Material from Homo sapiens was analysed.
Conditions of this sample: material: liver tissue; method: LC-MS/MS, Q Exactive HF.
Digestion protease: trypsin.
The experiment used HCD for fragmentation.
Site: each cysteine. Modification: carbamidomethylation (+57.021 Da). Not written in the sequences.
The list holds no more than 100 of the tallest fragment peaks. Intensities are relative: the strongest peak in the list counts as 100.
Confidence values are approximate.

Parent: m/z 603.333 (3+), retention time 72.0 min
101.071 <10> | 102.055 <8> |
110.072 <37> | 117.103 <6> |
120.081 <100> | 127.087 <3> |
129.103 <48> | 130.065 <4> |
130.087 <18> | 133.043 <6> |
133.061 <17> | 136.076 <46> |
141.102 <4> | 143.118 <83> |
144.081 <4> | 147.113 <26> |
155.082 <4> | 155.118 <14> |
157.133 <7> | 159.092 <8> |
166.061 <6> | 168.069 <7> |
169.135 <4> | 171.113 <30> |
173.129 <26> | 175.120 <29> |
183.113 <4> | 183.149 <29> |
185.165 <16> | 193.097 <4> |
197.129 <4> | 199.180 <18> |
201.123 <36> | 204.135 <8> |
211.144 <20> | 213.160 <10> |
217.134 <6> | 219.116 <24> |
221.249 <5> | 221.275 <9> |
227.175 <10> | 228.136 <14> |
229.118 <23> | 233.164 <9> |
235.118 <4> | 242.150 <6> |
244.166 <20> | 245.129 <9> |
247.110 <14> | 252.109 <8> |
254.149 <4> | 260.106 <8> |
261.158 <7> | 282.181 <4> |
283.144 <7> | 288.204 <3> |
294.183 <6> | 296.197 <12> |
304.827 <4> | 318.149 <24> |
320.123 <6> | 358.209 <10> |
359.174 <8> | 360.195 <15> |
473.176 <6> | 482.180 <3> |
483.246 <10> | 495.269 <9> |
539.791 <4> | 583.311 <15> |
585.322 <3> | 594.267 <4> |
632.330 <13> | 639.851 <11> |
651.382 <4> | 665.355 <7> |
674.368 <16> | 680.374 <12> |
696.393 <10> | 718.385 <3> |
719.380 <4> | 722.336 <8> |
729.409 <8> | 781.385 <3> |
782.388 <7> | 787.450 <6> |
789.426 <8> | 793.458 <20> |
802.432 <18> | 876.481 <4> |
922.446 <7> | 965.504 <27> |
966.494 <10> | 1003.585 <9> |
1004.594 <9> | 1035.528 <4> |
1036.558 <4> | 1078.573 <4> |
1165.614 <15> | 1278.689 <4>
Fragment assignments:
  110.072 Imm-H
  129.103 y1-H2O
  130.087 y1-NH3
  136.076 Imm-Y
  143.118 a2
  147.113 y1
  171.113 b2
  244.166 y2
  254.149 b3-CH4SO
  318.149 b3
  358.209 y3
  360.195 internal IM(+15.99)V
  483.246 y8 2+
  495.269 y4
  539.791 y9 2+
  583.311 y10 2+
  632.330 y5
  639.851 y11 2+
  696.393 y12 2+
  802.432 y7
  965.504 y8
  1078.573 y9
  1165.614 y10
  1278.689 y11
Peptide call: GIM(+15.99)VLLSIYGLHHNPK
Confidence: very high
PTMs: oxidation on M3
Formula: C83H134N22O21S
Theoretical neutral mass: 1806.9815 Da
Share of listed intensity explained: 39%
Measured neutral mass: 1806.977 Da
Residues whose order the peaks leave open: G1-I2, G10-L11